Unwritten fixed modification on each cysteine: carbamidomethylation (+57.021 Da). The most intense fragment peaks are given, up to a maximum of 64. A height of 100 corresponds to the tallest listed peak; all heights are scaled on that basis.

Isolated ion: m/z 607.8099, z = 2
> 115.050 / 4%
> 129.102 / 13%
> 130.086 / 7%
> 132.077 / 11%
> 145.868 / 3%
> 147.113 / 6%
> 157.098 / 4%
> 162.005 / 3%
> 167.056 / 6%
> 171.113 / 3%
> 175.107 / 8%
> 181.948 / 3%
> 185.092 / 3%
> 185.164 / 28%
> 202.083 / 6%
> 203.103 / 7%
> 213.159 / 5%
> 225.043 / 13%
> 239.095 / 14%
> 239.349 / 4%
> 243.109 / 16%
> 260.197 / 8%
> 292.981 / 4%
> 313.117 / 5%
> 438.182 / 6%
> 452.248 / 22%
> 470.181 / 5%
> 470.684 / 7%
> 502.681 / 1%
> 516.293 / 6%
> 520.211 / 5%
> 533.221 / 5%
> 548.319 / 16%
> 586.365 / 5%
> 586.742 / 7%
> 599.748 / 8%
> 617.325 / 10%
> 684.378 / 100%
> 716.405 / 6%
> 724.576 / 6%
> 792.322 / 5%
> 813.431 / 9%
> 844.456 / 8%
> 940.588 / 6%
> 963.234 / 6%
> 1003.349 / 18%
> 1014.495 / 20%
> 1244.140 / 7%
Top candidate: NQQQVNNELK (prob. 90%)
Modified residues: none
Molecular formula: C49H83N17O19
Theoretical neutral mass: 1213.6051 Da
Mass error: +0.1 ppm
Explained intensity: 14%
Bonds covered: 5 of 9
Precursor neutral mass: 1213.605 Da
Residues the ladder does not order: N1-Q2, Q4-V5, N6-E8
Fragment matches: 129.102 y1-18, 130.086 y1-17, 147.113 y1, 243.109 b2, 260.197 y2, 617.325 y5, 844.456 y7

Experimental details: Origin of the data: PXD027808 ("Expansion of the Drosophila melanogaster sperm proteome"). In terms of species, the sample is from Drosophila melanogaster. Peptides were produced with trypsin as the protease. The mass spectrometer was Q Exactive.